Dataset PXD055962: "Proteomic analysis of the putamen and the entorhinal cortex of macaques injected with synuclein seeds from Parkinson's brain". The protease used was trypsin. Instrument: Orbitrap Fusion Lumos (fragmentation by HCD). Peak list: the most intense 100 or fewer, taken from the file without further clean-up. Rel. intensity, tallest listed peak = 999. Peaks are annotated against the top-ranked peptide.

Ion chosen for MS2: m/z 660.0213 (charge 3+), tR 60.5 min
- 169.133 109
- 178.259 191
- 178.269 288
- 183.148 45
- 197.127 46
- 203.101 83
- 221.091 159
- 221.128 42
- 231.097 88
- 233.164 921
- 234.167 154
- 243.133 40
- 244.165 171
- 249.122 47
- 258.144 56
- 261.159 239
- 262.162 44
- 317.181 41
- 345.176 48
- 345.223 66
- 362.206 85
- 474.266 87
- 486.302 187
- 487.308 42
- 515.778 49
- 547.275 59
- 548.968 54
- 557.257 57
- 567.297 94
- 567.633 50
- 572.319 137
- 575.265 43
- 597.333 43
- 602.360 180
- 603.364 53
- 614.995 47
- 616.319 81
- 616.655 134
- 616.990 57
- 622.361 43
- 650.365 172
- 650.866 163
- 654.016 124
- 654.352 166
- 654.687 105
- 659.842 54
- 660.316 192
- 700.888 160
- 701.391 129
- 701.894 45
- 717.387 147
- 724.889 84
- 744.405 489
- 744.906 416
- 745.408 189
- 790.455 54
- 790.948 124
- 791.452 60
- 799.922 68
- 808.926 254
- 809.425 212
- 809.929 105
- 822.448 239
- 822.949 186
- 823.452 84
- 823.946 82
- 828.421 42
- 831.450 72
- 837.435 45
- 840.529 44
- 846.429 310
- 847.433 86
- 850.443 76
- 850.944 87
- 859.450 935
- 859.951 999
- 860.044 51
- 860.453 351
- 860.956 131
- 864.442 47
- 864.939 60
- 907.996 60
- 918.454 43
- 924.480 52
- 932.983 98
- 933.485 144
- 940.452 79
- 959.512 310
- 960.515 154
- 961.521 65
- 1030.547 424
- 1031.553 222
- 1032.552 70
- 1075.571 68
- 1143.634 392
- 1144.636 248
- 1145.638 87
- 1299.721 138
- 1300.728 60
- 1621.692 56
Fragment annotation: int(TE-CO) at 203.10, int(FT-CO) at 221.13, int(TE) at 231.10, a(2) at 233.16, a(2)+i at 234.17, int(LE) at 243.13, int(FT) at 249.12, int(KE) at 258.14, b(2) at 261.16, b(2)+i at 262.16, int(STGV) at 345.18, y(3) at 345.22, b(3) at 362.21, y(4) at 474.27, y(9)²⁺ at 515.78, y(10)²⁺ at 572.32, y(5) at 602.36, y(5)+i at 603.36, y(12)²⁺ at 650.37, y(12)²⁺+i at 650.87, prec-H2O³⁺ at 654.02, prec-H2O³⁺+i at 654.35, prec-H2O³⁺+2i at 654.69, y(13)²⁺ at 700.89, y(13)²⁺+i at 701.39, y(13)²⁺+2i at 701.89, y(6) at 717.39, y(14)²⁺ at 744.41, y(14)²⁺+i at 744.91, y(14)²⁺+2i at 745.41, y(15)-H2O²⁺ at 799.92, y(15)²⁺ at 808.93, y(15)²⁺+i at 809.43, y(15)²⁺+2i at 809.93, y(7)-H2O at 828.42, y(7) at 846.43, y(7)+i at 847.43, y(16)-H2O²⁺ at 850.44, y(16)-NH3²⁺ at 850.94, y(16)²⁺ at 859.45, y(16)²⁺+i at 859.95, y(16)²⁺+2i at 860.45, y(16)²⁺+3i at 860.96, y(17)²⁺ at 932.98, y(17)²⁺+i at 933.49, y(8) at 959.51, y(8)+i at 960.52, y(8)+2i at 961.52, y(9) at 1030.55, y(9)+i at 1031.55, y(9)+2i at 1032.55, y(10) at 1143.63, y(10)+i at 1144.64, y(10)+2i at 1145.64, y(12) at 1299.72, y(12)+i at 1300.73
Best match: LFTESTGVLALEDKELGR (very strong)
Monoisotopic mass: 1977.0419 Da; Mass error: +0.1 ppm; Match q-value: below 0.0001; Neutral mass: 1977.042 Da; Stretches of unproven order: G7-V8, L16-R18